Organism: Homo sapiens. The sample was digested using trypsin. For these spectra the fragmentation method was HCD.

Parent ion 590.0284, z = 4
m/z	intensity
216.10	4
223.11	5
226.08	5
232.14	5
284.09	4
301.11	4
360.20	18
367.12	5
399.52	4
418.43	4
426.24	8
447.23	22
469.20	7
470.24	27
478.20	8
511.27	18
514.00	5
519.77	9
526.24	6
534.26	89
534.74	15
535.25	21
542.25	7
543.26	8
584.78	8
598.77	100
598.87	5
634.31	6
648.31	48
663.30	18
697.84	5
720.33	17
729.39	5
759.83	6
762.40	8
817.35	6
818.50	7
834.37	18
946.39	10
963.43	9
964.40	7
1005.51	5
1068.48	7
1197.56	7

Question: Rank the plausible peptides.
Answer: C[Carbamidomethyl]PHTRDSTIQVVENGESSQGR
Estimated confidence: 99%
Alternatives: n/a

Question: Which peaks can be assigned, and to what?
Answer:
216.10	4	int(SQ)
223.11	5	?
226.08	5	?
232.14	5	y2
284.09	4	?
301.11	4	int(ENG)
360.20	18	y3
367.12	5	?
399.52	4	b10³⁺
418.43	4	?
426.24	8	?
447.23	22	y4
469.20	7	b8-H2O²⁺
470.24	27	?
478.20	8	b8²⁺
511.27	18	?
514.00	5	?
519.77	9	?
526.24	6	b9-NH3²⁺
534.26	89	y5
534.74	15	b9²⁺
535.25	21	?
542.25	7	?
543.26	8	?
584.78	8	?
598.77	100	b10²⁺
598.87	5	?
634.31	6	?
648.31	48	b11²⁺
663.30	18	y6
697.84	5	b12²⁺
720.33	17	y7
729.39	5	?
759.83	6	?
762.40	8	?
817.35	6	?
818.50	7	?
834.37	18	y8
946.39	10	y9-NH3
963.43	9	?
964.40	7	?
1005.51	5	?
1068.48	7	b9
1197.56	7	?

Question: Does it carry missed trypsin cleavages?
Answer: 1 altogether: after R5.

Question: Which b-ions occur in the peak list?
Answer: b8, b9, b10, b11 and b12.